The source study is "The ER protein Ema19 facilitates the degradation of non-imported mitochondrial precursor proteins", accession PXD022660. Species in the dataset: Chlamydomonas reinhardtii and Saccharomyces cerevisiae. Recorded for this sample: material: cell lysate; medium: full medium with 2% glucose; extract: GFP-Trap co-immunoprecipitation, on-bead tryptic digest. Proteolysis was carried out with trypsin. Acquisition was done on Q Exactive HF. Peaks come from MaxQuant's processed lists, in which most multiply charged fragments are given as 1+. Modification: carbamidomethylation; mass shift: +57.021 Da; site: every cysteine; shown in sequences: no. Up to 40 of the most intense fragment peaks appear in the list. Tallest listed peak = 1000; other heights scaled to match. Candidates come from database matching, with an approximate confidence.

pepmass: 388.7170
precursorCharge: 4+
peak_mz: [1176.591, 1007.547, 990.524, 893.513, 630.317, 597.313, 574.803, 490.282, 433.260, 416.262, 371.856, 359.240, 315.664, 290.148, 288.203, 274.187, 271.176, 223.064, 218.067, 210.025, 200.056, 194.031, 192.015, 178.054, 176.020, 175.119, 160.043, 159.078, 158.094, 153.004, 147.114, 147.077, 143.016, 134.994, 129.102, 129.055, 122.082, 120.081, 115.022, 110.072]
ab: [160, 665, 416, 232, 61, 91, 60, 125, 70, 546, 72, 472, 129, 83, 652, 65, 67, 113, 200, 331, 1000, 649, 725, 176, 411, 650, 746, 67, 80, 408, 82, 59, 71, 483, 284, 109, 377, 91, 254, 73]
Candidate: KNRPRPSGNEGAIR (90%)
Molecular formula: C63H110N26O20 | Calculated monoisotopic mass: 1550.8390 Da | Precursor mass error: -0.0 ppm | Explained intensity: 35% | Backbone bonds with an ion: 6 of 13 | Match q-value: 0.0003 | From protein: Suppressor protein STM1 (STM1, P39015) | Protein positions: 49-62 | Organism: Saccharomyces cerevisiae | Measured neutral mass: 1550.839 Da
Peak identities:
- y1-NH3, 158.094
- y1, 175.119
- y2-NH3, 271.176
- y2, 288.203
- y3, 359.240
- y4, 416.262
- b11 2+, 597.313
- b8, 893.513
- b9-NH3, 990.524
- b9, 1007.547
- b11-NH3, 1176.591